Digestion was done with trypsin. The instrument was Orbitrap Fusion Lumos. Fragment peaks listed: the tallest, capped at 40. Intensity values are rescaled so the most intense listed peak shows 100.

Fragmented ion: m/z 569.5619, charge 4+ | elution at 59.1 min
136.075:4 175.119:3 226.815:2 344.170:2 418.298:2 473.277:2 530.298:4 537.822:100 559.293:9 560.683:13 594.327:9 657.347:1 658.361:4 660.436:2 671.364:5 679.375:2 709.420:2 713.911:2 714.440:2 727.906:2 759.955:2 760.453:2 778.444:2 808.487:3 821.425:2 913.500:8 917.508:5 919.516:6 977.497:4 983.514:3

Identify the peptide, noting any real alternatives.
(tmtpro)-SFVAVHNQPGLYVGQQAR, 99%

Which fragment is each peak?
{"Imm-Y": 136.075, "y1": 175.119, "b6++": 473.277, "b7++": 530.298, "y5": 559.293, "b8++": 594.327, "y6": 658.361, "b10++": 671.364, "b4": 709.420, "b11++": 727.906, "b5": 808.487, "y7": 821.425}

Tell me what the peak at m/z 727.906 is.
m/z 727.906 is due to b11++, that is, the first 11 residues (SFVAVHNQPGL), charge 2+.

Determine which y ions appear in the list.
y1, y5, y6 and y7.

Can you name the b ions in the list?
b4, b5, b6, b7, b8, b10 and b11.

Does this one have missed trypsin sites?
No missed sites.